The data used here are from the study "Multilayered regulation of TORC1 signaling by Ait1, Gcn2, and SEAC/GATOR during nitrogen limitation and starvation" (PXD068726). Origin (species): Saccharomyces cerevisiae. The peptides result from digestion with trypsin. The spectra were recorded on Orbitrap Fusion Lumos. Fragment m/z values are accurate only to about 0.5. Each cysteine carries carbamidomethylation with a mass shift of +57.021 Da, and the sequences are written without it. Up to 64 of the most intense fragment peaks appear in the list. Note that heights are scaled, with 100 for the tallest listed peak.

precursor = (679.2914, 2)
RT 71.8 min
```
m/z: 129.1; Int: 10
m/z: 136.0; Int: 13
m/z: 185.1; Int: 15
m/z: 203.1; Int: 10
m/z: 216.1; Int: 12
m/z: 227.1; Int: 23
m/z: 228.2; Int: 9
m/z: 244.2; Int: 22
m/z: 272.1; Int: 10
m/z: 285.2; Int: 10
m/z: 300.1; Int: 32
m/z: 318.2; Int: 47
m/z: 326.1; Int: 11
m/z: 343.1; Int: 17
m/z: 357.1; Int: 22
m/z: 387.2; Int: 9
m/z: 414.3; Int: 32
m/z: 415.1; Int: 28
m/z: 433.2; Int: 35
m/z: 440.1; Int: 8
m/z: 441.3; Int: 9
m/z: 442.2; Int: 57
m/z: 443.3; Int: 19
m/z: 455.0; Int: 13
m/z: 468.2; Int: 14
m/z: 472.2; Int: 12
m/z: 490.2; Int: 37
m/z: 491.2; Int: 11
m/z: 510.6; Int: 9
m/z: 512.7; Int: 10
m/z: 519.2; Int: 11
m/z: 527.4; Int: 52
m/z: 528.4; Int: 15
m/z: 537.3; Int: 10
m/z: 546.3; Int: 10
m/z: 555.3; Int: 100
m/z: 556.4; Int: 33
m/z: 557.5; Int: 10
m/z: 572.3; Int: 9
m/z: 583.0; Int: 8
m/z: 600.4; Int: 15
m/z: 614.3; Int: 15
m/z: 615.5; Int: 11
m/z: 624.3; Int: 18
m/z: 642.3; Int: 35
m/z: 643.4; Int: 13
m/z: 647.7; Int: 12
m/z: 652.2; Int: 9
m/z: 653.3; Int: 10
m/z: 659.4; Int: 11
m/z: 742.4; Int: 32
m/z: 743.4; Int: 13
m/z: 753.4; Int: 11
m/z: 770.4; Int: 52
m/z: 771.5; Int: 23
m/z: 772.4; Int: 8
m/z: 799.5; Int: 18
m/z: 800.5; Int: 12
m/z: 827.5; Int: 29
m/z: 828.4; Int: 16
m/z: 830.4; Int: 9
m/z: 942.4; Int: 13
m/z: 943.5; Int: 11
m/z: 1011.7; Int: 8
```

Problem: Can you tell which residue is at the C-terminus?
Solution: Aspartate (D).

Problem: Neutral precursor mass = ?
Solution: From (m/z − 1.00728) × 2 we get 1356.568 Da.

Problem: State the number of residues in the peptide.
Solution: Its length is 12 residues.

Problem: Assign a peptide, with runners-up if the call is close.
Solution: {"SRVVLSQGDS(+79.97)DD": "99%"}

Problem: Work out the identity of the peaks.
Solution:
* 244.2 = b2 +SR
* 343.1 = b3 +V
* 442.2 = b4 +V
* 555.3 = b5 +L
* 642.3 = b6 +S
* 770.4 = b7 +Q
* 827.5 = b8 +G
* 942.4 = b9 +D
* 318.2 = y3-H3PO4
* 433.2 = y4-H3PO4
* 490.2 = y5-H3PO4
* 227.1 = b2-NH3
* 326.1 = b3-NH3
* 537.3 = b5-H2O
* 624.3 = b6-H2O
* 753.4 = b7-NH3
* 216.1 = a2
* 799.5 = a8
* 414.3 = a4 or b8++
* 443.3 = b4 isotope
* 491.2 = y5-H3PO4 isotope
* 556.4 = b5 isotope
* 643.4 = b6 isotope
* 771.5 = b7 isotope
* 828.4 = b8 isotope

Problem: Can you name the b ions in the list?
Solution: b2, b3, b4, b5, b6, b7, b8 and b9.